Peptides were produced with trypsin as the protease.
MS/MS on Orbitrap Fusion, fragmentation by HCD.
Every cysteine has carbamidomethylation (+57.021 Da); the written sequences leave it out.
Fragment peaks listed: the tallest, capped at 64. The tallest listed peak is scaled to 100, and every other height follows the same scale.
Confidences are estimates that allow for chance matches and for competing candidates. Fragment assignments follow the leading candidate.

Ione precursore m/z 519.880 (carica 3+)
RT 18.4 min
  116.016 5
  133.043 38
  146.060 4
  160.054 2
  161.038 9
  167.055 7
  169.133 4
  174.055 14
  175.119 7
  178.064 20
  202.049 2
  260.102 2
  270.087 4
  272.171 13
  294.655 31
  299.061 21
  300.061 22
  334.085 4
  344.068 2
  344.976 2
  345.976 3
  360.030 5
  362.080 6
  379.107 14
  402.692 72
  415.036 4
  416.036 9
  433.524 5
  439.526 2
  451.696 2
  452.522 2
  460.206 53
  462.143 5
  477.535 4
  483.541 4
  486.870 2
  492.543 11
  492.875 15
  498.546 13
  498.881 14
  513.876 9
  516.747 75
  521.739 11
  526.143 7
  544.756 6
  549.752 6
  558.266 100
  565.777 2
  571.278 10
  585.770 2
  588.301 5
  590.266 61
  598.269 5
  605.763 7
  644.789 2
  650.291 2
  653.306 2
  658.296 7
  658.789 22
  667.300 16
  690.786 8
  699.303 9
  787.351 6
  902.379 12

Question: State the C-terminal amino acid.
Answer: Arginine [R].

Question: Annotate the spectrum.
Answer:
558.266: y9-64^2
516.747: y8^2
402.692: y6^2
590.266: y9^2
460.206: y7^2
133.043: a1
294.655: y4^2
667.300: y10-64^2
379.107: b2
498.881: prec-64^3 isotope
272.171: y2
498.546: prec-64^3
902.379: y7-17
571.278: y4-17
513.876: prec-18^3
699.303: y10^2
690.786: y10-17^2
526.143: b3
175.119: y1
787.351: y6-17
462.143: b3-64
588.301: y4
451.696: y7-17^2

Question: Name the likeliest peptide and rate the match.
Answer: CW[Dioxidation]M[Oxidation]IDSECRPR 0.90